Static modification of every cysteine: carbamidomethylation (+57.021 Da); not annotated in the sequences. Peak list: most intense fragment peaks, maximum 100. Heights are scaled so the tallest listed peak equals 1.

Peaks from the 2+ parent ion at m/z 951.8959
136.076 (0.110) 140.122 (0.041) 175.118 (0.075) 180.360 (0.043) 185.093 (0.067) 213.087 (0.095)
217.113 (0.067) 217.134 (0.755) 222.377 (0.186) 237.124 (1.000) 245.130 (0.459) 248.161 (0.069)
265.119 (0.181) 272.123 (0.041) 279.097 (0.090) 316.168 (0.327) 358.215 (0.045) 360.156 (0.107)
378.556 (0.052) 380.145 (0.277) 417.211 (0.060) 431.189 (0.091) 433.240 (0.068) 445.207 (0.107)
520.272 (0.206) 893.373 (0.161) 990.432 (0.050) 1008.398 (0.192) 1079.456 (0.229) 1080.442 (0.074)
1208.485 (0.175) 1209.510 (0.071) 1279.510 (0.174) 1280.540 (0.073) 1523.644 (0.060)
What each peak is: y2+ 248.161, y4+ 433.240, y5+ 520.272, y8+ 893.373, y9+ 1008.398, y10+ 1079.456, y11+ 1208.485, y12+ 1279.510, y14+ 1523.644, b2+ 265.119, b3+ 380.145, y3-H2O+ 358.215, a2+ 237.124, int DP-CO 185.093, int DP 213.087, int PF-CO 217.134, int PF 245.130, int AEA 272.123, int YD 279.097, int PFA 316.168, int DPF 360.156, int DPFA 431.189, int PFAE 445.207, Y immonium 136.076
First choice: TYDPFAEADEEDSGQTK - very strong
PTMs: none
Chemical formula: C80H115N19O35
Theoretical neutral mass: 1901.7803 Da
Error: -1.6 ppm
Share of listed intensity explained: 87%
Bonds covered: 10 of 16
From protein: SUI1 domain-containing protein (SMACR_05425, A0A8S8ZEB6)
Location: 118-134
Organism: Sordaria macrospora
Order not fixed by the main ion series: T1-Y2, P4-F5, E10-D12, G14-Q15, T16-K17

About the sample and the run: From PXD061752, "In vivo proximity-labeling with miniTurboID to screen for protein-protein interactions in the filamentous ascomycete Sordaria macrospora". The analysed material came from Sordaria macrospora. Sample conditions: material: mycelium, biotin affinity-enriched proteins; medium: Biomalt maize medium. Proteins were cut into peptides with trypsin. For these measurements the instrument was Q Exactive HF. Charge deconvolution was applied to those fragments whose charge was readable.